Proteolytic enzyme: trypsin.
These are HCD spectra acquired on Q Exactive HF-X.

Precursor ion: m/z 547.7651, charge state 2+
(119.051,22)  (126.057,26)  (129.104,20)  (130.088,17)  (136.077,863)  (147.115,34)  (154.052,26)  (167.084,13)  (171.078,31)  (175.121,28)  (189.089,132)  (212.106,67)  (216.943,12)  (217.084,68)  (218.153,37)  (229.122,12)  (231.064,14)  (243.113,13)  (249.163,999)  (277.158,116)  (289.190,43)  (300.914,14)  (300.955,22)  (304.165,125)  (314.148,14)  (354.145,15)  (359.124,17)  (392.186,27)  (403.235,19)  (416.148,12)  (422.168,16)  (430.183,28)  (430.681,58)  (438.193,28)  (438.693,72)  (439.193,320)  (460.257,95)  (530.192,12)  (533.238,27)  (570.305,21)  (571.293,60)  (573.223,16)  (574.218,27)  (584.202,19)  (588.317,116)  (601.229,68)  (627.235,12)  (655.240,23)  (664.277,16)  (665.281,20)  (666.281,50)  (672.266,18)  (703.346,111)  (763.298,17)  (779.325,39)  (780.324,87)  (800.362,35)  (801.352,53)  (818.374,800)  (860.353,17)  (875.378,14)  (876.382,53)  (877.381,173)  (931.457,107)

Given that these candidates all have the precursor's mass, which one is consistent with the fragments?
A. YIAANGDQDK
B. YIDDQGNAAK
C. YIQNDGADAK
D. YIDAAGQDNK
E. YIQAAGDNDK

(B)

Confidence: 0.99
What each peak is: y1-H2O+ at 129.10, y1-NH3+ at 130.09, imm. Y at 136.08, y1+ at 147.12, y2+ at 218.15, ID internal at 229.12, DD internal at 231.06, GNA internal at 243.11, a2+ at 249.16, b2+ at 277.16, y3+ at 289.19, GNAA internal at 314.15, DDQ internal at 359.12, b3+ at 392.19, y4+ at 403.24, DDQG internal at 416.15, y5+ at 460.26, y6-NH3+ at 571.29, y6+ at 588.32, y7+ at 703.35, y8-H2O+ at 800.36, y8-NH3+ at 801.35, y8+ at 818.37, b8-NH3+ at 860.35, b8+ at 877.38, y9+ at 931.46